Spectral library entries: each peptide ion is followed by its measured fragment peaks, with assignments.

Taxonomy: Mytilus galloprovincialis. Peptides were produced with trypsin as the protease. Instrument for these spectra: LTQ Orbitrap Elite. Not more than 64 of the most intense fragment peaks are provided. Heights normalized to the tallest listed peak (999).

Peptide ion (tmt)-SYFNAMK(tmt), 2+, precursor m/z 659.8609
110.070[25]
120.080[44] [imm(F)]
136.075[87] [imm(Y)]
173.148[54]
175.155[21]
183.148[17]
186.152[62]
188.158[92]
211.143[17]
223.106[16]
229.165[25]
230.168[869] [tag ion]
248.179[49]
251.246[729]
253.253[780]
255.247[796]
255.259[690]
257.253[760]
259.260[735]
259.272[999]
262.116[26]
283.142[18]
287.189[20]
289.205[113] [a1]
299.190[20]
301.242[38]
311.235[17]
317.200[241] [b1]
329.237[31]
330.268[22]
331.216[39]
333.154[23]
351.309[67]
365.235[16]
376.273[177] [y1]
393.231[21]
425.178[24]
430.284[23]
441.310[18]
452.267[130] [a2]
459.273[48]
480.262[175] [b2]
507.312[98] [y2]
578.350[94] [y3]
599.335[89] [a3]
600.386[21]
605.378[17]
627.330[127] [b3]
692.391[97] [y4]
713.378[43] [a4]
741.372[217] [b4]
784.413[68] [a5]
812.409[98] [b5]
813.402[24]
839.460[50] [y5]
943.438[18]
961.458[16]
1002.520[48] [y6]
1089.544[29]
1145.548[21]
1160.587[31]
1161.586[116]
1163.595[48]
1165.581[21]
Conf.: firm, 99%

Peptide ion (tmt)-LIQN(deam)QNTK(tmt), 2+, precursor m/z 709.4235
175.156[21]
188.159[88]
216.096[17]
229.166[20]
230.170[791] [tag ion]
242.150[17]
244.092[28]
245.181[12]
251.247[37]
255.247[38]
255.260[43]
259.261[702]
259.274[999]
315.258[260] [a1]
317.257[19]
330.269[18]
342.268[23]
343.253[340] [b1]
351.310[78]
376.275[129] [y1]
391.285[14]
428.342[40] [a2]
434.236[18]
445.760[14]
456.336[194] [b2]
473.363[21]
487.304[12]
504.333[56]
556.401[39] [a3]
584.395[112] [b3]
591.365[136] [y3]
592.257[71]
601.420[12]
602.405[83]
607.267[16]
615.401[18]
627.439[25]
630.411[20]
677.323[37]
691.327[60]
699.422[310] [b4]
701.412[27] [y4-H2O]
702.394[51] [y4-NH3]
719.423[308] [y4]
745.399[13]
787.362[14]
788.443[24]
789.434[18]
804.410[24]
817.422[27] [y5-NH3]
827.478[52] [b5]
834.450[174] [y5]
914.506[12]
917.478[15]
945.484[20] [y6-NH3]
962.508[67] [y6]
1060.589[22]
1075.593[57] [y7]
1089.531[18]
1188.667[19]
1242.682[43]
1244.673[13]
1259.713[51]
1260.712[214]
Conf.: firm, 99%